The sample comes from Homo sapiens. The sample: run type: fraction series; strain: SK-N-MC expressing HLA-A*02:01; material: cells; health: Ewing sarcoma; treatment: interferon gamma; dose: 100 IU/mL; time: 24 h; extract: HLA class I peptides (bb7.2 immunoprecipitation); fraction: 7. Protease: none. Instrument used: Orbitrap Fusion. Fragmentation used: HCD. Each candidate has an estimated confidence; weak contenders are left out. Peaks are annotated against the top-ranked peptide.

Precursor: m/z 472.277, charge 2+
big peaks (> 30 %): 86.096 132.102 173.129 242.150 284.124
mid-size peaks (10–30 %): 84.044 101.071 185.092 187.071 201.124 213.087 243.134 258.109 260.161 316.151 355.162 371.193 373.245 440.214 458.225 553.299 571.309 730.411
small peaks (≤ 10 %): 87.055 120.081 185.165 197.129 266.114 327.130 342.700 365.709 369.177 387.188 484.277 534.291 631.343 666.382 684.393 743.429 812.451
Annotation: 132.102 -> y1; 260.161 -> y2; 373.245 -> y3; 743.429 -> y7; 201.124 -> b2; 316.151 -> b3; 387.188 -> b4; 458.225 -> b5; 571.309 -> b6; 684.393 -> b7; 812.451 -> b8; 242.150 -> y2-18; 243.134 -> y2-17; 369.177 -> b4-18; 440.214 -> b5-18; 553.299 -> b6-18; 666.382 -> b7-18; 173.129 -> a2; 187.071 -> DA internal; 258.109 -> DAA internal; 371.193 -> IDAA internal; 84.044 -> immonium Q-17; 86.096 -> immonium L/I; 101.071 -> immonium Q
Top candidate: SIDAAIIQL
Estimated confidence: 0.99
Chemical formula: C42H74N10O14 | Calculated mass: 942.5386 Da | Share of listed intensity explained: 73% | Protein match: Cholesterol transporter ABCA5 (ABCA5, Q8WWZ7) | Position in protein: 179-187 | Protein's organism: Homo sapiens | Order not shown by the fragments: S1-I2